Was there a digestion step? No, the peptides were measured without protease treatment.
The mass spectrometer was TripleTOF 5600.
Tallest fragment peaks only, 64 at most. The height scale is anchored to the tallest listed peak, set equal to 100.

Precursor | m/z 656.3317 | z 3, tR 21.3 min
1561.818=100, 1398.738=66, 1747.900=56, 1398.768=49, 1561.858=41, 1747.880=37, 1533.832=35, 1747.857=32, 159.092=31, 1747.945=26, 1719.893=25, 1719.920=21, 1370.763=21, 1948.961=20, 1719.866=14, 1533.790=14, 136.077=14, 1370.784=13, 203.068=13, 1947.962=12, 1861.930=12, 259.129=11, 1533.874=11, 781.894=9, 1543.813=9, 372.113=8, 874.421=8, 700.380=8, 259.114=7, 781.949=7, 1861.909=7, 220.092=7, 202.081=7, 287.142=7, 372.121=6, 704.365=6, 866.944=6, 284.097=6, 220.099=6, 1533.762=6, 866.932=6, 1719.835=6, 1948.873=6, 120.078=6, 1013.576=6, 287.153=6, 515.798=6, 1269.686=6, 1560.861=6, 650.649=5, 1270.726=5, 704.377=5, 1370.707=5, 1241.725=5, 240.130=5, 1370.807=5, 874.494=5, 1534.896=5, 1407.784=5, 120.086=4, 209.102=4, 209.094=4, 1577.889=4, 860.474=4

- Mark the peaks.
  1561.82 (b14), 1398.74 (b13), 1747.90 (b15), 1533.83 (a14), 159.09 (immonium W), 1719.89 (a15), 1370.76 (a13), 136.08 (immonium Y), 203.07 (y2-NH3), 1861.93 (b16), 1543.81 (b14-H2O), 220.09 (y2), 202.08 (y2-H2O), 120.08 (immonium F), 287.15 (b2-NH3), 515.80 (b9(2+)), 1269.69 (b12), 650.65 (prec-NH3(3+)), 704.38 (b6), 874.49 (b8)

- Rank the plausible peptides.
  #1 FRAVTELGRPAAEYWNS | 0.99

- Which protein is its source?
  HLA class II histocompatibility antigen, DP beta 1 chain (HLA-DPB1, P04440), residues 74 to 90.

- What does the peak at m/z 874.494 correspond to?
  m/z 874.494 is labelled b8, which refers to the first 8 residues (FRAVTELG), charge 1+.

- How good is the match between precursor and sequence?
  Error +1.8 ppm vs. calculated m/z 656.3305.